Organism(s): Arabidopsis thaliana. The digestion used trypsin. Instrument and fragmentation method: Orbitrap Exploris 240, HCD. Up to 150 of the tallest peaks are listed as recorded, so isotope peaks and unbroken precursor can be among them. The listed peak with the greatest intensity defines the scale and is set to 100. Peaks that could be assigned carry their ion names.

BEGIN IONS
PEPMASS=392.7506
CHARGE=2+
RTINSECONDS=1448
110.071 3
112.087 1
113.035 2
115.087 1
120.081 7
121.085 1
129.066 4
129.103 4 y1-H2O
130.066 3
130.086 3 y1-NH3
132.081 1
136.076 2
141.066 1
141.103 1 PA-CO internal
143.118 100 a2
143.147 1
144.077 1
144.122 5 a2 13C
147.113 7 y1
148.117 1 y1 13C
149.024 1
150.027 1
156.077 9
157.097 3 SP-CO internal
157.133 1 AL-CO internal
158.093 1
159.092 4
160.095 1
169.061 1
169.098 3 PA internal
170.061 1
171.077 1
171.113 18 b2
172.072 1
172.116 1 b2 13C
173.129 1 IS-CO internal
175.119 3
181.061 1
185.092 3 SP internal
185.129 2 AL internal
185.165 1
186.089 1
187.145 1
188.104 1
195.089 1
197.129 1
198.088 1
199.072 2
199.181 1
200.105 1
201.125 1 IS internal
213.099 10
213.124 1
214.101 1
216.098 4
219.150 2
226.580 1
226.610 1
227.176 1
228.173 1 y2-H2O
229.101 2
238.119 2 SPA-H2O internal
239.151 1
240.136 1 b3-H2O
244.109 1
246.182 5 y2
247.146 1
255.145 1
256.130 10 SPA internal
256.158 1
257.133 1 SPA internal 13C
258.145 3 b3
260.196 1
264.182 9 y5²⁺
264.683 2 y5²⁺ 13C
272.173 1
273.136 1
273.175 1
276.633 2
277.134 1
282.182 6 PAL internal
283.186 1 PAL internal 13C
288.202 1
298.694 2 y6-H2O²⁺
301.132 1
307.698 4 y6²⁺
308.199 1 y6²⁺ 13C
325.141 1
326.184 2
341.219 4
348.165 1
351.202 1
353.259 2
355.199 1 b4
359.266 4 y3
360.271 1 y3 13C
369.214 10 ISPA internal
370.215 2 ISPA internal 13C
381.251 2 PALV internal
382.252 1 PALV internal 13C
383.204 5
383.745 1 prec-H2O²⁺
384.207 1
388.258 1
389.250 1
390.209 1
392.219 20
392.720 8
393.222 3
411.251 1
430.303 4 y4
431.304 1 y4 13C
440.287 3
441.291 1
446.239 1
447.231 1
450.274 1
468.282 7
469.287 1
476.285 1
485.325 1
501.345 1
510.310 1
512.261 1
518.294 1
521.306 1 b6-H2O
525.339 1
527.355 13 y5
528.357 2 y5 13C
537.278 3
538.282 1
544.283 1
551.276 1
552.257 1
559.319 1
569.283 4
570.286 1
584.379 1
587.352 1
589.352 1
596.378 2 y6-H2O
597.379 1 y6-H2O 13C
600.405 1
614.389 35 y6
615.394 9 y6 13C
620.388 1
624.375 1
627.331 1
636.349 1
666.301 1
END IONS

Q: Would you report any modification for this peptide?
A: No, nothing to report.

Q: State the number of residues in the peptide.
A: 8 residues in total.

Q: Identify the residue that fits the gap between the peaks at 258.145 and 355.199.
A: The step is 97.054; proline (P) has residue mass 97.053 and matches it.

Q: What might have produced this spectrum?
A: GISPALVK
Certainty: very high

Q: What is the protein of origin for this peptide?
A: Polyprotein of EF-Ts, chloroplastic (PETs, Q9SZD6), residues 518 to 525 (shared; other genes: 1).

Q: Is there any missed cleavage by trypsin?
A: No site was missed.

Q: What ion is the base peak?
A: m/z 143.118 represents a2, namely the first 2 residues (GI), charge 1+, minus CO.